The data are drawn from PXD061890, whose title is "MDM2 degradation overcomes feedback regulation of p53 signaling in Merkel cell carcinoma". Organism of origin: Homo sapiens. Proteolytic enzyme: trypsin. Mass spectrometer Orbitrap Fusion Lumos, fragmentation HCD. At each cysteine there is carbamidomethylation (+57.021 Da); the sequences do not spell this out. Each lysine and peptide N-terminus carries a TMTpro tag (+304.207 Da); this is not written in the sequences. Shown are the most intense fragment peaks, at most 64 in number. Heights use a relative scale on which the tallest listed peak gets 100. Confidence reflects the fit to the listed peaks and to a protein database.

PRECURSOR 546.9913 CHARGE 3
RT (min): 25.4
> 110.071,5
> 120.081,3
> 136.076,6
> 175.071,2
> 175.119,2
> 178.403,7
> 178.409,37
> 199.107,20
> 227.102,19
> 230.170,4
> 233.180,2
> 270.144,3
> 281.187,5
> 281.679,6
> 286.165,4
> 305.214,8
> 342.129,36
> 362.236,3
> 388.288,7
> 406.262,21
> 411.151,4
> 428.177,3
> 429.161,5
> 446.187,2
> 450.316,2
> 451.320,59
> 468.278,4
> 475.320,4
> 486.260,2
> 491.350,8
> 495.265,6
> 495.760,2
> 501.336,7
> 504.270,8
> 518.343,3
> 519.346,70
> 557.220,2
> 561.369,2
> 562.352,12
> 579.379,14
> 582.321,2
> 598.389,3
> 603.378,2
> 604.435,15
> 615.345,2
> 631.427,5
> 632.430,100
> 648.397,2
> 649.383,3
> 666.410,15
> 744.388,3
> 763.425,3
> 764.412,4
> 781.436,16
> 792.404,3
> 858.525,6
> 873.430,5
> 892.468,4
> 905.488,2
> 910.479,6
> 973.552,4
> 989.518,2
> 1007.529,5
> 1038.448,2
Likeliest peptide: TLLPEDSQK 0.99
Mods: only the fixed ones
Chemical formula: C60[13C]14H125N13[15N]4O23
Monoisotopic mass: 1637.9485 Da
Error: +2.2 ppm
Backbone bonds with an ion: 8 of 8
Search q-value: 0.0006
Precursor neutral mass: 1637.952 Da
Residues whose order the peaks leave open: none
Peaks accounted for:
mz,ion
632.43,b3
519.35,b2
451.32,y1
342.13,int. PED
406.26,b1
199.11,int. PE-CO
227.10,int. PE
781.44,y4
604.44,a3
666.41,y3
579.38,y2
562.35,y2-NH3
305.21,whole tag
504.27,y6^2
491.35,a2
501.34,b2-H2O
281.68,y2-NH3^2
910.48,y5
858.53,b5
495.27,y6-H2O^2
1007.53,y6
429.16,int. PEDS
973.55,b6
764.41,y4-NH3
892.47,y5-H2O
763.43,y4-H2O
649.38,y3-NH3
495.76,y6-NH3^2
989.52,y6-H2O
648.40,y3-H2O
557.22,int. PEDSQ
561.37,y2-H2O